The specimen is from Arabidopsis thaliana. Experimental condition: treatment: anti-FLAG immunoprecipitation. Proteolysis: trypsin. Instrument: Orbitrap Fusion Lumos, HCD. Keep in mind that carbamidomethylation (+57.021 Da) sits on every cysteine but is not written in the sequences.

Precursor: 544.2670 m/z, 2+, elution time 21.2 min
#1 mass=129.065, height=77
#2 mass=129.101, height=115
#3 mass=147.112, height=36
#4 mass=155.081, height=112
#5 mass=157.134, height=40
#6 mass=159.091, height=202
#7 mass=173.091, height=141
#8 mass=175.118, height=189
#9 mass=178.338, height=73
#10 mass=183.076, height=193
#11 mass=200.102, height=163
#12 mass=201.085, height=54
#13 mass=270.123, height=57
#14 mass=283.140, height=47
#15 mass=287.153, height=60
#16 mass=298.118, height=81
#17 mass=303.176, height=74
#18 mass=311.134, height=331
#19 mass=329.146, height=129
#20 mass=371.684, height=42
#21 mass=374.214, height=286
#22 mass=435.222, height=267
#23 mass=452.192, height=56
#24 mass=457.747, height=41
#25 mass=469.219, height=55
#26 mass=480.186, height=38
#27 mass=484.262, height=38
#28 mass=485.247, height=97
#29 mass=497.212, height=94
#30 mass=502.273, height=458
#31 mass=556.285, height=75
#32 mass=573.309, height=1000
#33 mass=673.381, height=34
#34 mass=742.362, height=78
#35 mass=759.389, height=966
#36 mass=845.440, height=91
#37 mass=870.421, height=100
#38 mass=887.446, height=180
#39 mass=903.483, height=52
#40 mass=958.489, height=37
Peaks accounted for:
- y(1), 175.118
- y(2), 303.176
- y(3), 374.214
- y(4), 502.273
- y(5), 573.309
- y(5)(2+), 287.153
- y(6), 759.389
- y(7), 887.446
- y(8), 958.489
- b(2), 201.085
- b(3), 329.146
- y(4)-18, 484.262
- y(4)-17, 485.247
- y(5)-17, 556.285
- y(6)-17, 742.362
- y(6)-17(2+), 371.684
- y(7)-17, 870.421
- b(2)-18, 183.076
- b(3)-18, 311.134
- b(4)-18, 497.212
- a(2), 173.091
- int(AQ), 200.102
- W immonium, 159.091
Match: EAQWAQAQR
Chance of being right: 0.99
Modified residues: none
Chemical formula: C46H70N16O15
Theoretical neutral mass: 1086.5207 Da
Backbone bonds with an ion: 8 of 8
Precursor neutral mass: 1086.519 Da